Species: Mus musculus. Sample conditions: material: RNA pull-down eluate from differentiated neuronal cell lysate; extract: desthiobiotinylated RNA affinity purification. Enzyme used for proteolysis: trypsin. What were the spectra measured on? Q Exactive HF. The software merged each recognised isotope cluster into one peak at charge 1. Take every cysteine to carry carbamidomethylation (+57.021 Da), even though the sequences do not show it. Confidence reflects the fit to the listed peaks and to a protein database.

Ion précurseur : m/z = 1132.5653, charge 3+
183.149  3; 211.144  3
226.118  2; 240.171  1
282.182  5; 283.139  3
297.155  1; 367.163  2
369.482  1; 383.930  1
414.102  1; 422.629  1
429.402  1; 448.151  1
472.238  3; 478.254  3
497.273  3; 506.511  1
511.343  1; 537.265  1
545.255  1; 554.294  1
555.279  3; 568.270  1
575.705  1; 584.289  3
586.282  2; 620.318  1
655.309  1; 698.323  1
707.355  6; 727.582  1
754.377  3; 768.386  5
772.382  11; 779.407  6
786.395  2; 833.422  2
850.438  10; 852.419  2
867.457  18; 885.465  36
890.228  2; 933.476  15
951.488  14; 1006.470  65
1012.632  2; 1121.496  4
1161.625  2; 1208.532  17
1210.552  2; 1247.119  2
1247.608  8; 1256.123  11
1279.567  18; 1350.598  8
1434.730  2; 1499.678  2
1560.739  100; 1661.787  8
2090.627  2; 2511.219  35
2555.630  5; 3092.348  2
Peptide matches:
  VSLGDTAQIPSALQGPQATPLAASDPSDSAATTEK 0.90
Chemical formula: C143H235N39O56
Theoretical neutral mass: 3394.6740 Da
Precursor error: +0.0 ppm
Intensity explained: 79%
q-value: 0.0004
Source protein: Partner of Y14 and mago (Pym1, Q8CHP5)
Protein positions: 115-149
Fragment ions:
y16	1560.739
y10	1006.470
b9	885.465
y26	2511.219
y13	1279.567
b9-H2O	867.457
y12	1208.532
y26²⁺	1256.123
b8	772.382
y17	1661.787
y26-NH3²⁺	1247.608
y14	1350.598
y7	707.355
b3-H2O	282.182
y11	1121.496
b8-H2O	754.377
b5	472.238
int IP	211.144
int PSALQ	497.273
int IP-CO	183.149
b6-H2O	555.279
int QGP	283.139
y4	478.254
int PQ	226.118
y26-H2O²⁺	1247.119
int PSALQG	554.294
y6	620.318
int PQA	297.155